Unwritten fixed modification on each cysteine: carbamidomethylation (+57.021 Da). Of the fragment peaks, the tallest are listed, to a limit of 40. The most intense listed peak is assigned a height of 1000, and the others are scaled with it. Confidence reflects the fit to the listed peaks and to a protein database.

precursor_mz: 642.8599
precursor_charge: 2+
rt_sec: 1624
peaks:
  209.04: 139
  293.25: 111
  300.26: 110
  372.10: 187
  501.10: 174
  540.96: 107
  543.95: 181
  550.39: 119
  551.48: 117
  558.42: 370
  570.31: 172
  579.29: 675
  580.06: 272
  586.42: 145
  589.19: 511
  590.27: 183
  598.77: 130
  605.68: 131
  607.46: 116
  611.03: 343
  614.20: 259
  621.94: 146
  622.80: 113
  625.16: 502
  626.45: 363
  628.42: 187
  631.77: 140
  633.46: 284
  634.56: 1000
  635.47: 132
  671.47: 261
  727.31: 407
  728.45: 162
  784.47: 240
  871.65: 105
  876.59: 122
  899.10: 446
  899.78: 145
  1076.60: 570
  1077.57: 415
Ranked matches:
- AHYEILPGKEK [99%]
Formula: C59H93N15O17
Calculated monoisotopic mass: 1283.6874 Da
Mass error: +13.9 ppm
Matched intensity: 32%
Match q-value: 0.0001
Residues the ladder does not order: P7-K11
Assigned peaks: {"209.04": "b2", "372.10": "b3", "501.10": "b4", "558.42": "y5", "607.46": "y10++", "614.20": "b5", "671.47": "y6", "727.31": "b6", "728.45": "b6 iso1", "784.47": "y7", "1076.60": "y9", "1077.57": "y9 iso1"}

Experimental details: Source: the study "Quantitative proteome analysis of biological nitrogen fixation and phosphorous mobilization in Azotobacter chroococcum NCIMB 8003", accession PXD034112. Conditions of this sample: organism: Azotobacter chroococcum; strain: NCIMB 8003; material: cells. Enzyme used for proteolysis: trypsin. Instrument: Orbitrap Fusion, CID. MS2 resolution: low (0.5 m/z tolerance).